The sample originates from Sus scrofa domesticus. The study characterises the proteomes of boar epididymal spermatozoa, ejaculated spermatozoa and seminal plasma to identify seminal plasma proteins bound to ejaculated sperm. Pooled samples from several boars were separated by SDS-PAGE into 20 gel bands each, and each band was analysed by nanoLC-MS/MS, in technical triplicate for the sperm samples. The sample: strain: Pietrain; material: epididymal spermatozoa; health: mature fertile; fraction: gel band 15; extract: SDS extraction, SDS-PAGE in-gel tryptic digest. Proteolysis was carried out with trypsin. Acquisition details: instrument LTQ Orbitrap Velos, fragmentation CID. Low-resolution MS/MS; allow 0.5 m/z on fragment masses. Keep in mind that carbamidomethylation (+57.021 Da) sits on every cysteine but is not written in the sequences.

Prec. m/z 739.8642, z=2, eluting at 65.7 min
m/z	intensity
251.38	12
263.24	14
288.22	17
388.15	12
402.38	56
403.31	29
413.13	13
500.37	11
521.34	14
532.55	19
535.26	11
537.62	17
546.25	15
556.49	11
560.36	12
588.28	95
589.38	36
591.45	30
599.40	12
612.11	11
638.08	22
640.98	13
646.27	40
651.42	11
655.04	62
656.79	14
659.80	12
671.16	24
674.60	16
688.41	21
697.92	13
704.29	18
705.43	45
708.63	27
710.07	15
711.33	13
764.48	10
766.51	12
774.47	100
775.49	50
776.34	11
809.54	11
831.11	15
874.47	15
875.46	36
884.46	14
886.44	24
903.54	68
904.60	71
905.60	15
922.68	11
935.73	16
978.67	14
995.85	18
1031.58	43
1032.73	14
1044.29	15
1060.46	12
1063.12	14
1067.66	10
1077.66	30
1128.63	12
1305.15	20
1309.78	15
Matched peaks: y(2) at 288.22, y(3) at 402.38, y(4) at 588.28, y(4) M+1 at 589.38, y(9)^2 at 655.04, b(6)-NH3 at 688.41, b(6) at 705.43, y(5) at 774.47, y(5) M+1 at 775.49, b(7)-NH3 at 874.47, y(6) at 903.54, y(7) at 1031.58, y(7) M+1 at 1032.73, b(8)-NH3 at 1060.46, b(8) at 1077.66, y(8)-NH3 at 1128.63
Putative IDs:
1. AVYNQEWWNLR 99%
Calculated mass: 1477.7102 Da; Mass error: +2.4 ppm; Matched intensity: 45%; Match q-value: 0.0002; Precursor neutral mass: 1477.714 Da; Residues whose order the peaks leave open: A1-V2, Y3-N4, L10-R11